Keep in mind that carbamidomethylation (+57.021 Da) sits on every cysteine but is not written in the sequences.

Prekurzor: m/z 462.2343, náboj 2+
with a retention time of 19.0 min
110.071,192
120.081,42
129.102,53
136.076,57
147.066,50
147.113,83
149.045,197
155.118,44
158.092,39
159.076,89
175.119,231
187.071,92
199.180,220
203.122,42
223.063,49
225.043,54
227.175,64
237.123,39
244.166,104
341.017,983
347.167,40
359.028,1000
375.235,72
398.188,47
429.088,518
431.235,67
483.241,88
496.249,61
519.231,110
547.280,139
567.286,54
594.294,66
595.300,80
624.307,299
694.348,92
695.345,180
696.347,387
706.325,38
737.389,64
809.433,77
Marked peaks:
* 175.119 = y1
* 496.249 = y4
* 567.286 = y5
* 624.307 = y6
* 737.389 = y7
* 187.071 = b2
* 158.092 = y1-NH3
* 159.076 = a2
* 136.076 = immonium Y
Rank 1: DALGAYASR
How sure: 0.99
Calculated monoisotopic mass: 922.4508 Da
Precursor mass error: +3.5 ppm
Explained intensity: 16%
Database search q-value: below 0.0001
Source protein: Tankyrase 1 binding protein 1 (TNKS1BP1, A0A3Q1N4H7)
Residues: 1014-1022
Organism: Bos taurus
Order not shown by the fragments: D1-A2, Y6-S8

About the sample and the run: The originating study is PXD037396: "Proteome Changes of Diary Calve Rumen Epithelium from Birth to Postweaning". The sample material stems from Bos taurus. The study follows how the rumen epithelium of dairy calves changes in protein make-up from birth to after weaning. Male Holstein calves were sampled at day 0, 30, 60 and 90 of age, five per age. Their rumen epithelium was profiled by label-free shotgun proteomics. The proteins underwent trypsin digestion. For these measurements the instrument was Q Exactive HF and fragmentation was done by HCD.